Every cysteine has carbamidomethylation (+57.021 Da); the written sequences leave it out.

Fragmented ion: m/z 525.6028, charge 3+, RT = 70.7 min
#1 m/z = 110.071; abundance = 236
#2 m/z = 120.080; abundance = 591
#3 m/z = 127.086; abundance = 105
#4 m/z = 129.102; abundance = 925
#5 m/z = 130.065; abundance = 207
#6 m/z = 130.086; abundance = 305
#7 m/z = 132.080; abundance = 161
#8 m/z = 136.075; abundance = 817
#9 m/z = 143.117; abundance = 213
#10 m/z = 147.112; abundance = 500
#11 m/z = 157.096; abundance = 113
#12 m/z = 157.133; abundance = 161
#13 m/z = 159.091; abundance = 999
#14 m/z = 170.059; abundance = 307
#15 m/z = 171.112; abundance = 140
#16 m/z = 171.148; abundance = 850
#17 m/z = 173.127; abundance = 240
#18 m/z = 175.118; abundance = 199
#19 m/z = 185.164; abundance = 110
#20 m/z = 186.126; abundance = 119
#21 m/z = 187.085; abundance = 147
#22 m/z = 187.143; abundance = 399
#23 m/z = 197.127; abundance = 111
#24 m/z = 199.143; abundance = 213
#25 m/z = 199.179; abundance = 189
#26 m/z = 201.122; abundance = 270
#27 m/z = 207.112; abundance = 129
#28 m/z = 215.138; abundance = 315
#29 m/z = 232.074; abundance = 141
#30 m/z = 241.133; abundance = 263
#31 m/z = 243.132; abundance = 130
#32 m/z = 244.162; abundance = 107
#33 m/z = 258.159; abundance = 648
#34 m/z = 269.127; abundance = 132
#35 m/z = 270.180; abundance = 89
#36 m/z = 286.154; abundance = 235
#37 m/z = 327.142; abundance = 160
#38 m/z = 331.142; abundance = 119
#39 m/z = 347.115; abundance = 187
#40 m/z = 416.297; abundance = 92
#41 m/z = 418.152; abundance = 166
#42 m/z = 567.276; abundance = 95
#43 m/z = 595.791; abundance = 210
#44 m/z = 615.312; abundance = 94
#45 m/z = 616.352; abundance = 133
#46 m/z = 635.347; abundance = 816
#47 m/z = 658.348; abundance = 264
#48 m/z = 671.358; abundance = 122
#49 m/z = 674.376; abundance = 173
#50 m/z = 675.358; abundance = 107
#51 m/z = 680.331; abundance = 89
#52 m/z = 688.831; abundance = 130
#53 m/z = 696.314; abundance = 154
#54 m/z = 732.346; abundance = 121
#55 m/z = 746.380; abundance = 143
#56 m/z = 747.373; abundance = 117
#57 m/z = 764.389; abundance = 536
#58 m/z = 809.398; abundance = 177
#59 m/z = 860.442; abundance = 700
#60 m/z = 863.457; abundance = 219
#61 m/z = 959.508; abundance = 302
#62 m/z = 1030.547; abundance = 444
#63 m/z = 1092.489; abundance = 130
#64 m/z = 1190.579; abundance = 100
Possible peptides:
  VVWCAVGEQ(deam)ELRK: fairly high, 95%
Monoisotopic mass: 1573.7923 Da; Error: -3.6 ppm; Bond coverage: 8 of 12; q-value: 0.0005; Observed mass: 1573.787 Da; Residues whose order the peaks leave open: G7-E8, Q9-E10, L11-R12
Identified fragments:
#1 m/z = 110.071; abundance = 236; ann = n/a
#2 m/z = 120.080; abundance = 591; ann = n/a
#3 m/z = 127.086; abundance = 105; ann = n/a
#4 m/z = 129.102; abundance = 925; ann = y1-H2O
#5 m/z = 130.065; abundance = 207; ann = n/a
#6 m/z = 130.086; abundance = 305; ann = y1-NH3
#7 m/z = 132.080; abundance = 161; ann = n/a
#8 m/z = 136.075; abundance = 817; ann = n/a
#9 m/z = 143.117; abundance = 213; ann = n/a
#10 m/z = 147.112; abundance = 500; ann = y1
#11 m/z = 157.096; abundance = 113; ann = n/a
#12 m/z = 157.133; abundance = 161; ann = n/a
#13 m/z = 159.091; abundance = 999; ann = W immonium
#14 m/z = 170.059; abundance = 307; ann = n/a
#15 m/z = 171.112; abundance = 140; ann = n/a
#16 m/z = 171.148; abundance = 850; ann = a2
#17 m/z = 173.127; abundance = 240; ann = n/a
#18 m/z = 175.118; abundance = 199; ann = n/a
#19 m/z = 185.164; abundance = 110; ann = n/a
#20 m/z = 186.126; abundance = 119; ann = n/a
#21 m/z = 187.085; abundance = 147; ann = n/a
#22 m/z = 187.143; abundance = 399; ann = n/a
#23 m/z = 197.127; abundance = 111; ann = n/a
#24 m/z = 199.143; abundance = 213; ann = b2
#25 m/z = 199.179; abundance = 189; ann = n/a
#26 m/z = 201.122; abundance = 270; ann = n/a
#27 m/z = 207.112; abundance = 129; ann = n/a
#28 m/z = 215.138; abundance = 315; ann = n/a
#29 m/z = 232.074; abundance = 141; ann = n/a
#30 m/z = 241.133; abundance = 263; ann = n/a
#31 m/z = 243.132; abundance = 130; ann = n/a
#32 m/z = 244.162; abundance = 107; ann = n/a
#33 m/z = 258.159; abundance = 648; ann = n/a
#34 m/z = 269.127; abundance = 132; ann = n/a
#35 m/z = 270.180; abundance = 89; ann = n/a
#36 m/z = 286.154; abundance = 235; ann = n/a
#37 m/z = 327.142; abundance = 160; ann = n/a
#38 m/z = 331.142; abundance = 119; ann = int CAV
#39 m/z = 347.115; abundance = 187; ann = n/a
#40 m/z = 416.297; abundance = 92; ann = y3
#41 m/z = 418.152; abundance = 166; ann = int WCA
#42 m/z = 567.276; abundance = 95; ann = n/a
#43 m/z = 595.791; abundance = 210; ann = y10^2
#44 m/z = 615.312; abundance = 94; ann = n/a
#45 m/z = 616.352; abundance = 133; ann = n/a
#46 m/z = 635.347; abundance = 816; ann = n/a
#47 m/z = 658.348; abundance = 264; ann = n/a
#48 m/z = 671.358; abundance = 122; ann = n/a
#49 m/z = 674.376; abundance = 173; ann = y5
#50 m/z = 675.358; abundance = 107; ann = n/a
#51 m/z = 680.331; abundance = 89; ann = n/a
#52 m/z = 688.831; abundance = 130; ann = y11^2
#53 m/z = 696.314; abundance = 154; ann = n/a
#54 m/z = 732.346; abundance = 121; ann = n/a
#55 m/z = 746.380; abundance = 143; ann = n/a
#56 m/z = 747.373; abundance = 117; ann = n/a
#57 m/z = 764.389; abundance = 536; ann = n/a
#58 m/z = 809.398; abundance = 177; ann = n/a
#59 m/z = 860.442; abundance = 700; ann = y7
#60 m/z = 863.457; abundance = 219; ann = n/a
#61 m/z = 959.508; abundance = 302; ann = y8
#62 m/z = 1030.547; abundance = 444; ann = y9
#63 m/z = 1092.489; abundance = 130; ann = n/a
#64 m/z = 1190.579; abundance = 100; ann = y10

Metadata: Conditions of this sample: organism: Homo sapiens; material: dental calculus (archaeological). Peptides were produced with trypsin as the protease. The measurements used Q Exactive Plus as the mass spectrometer and HCD for fragmentation.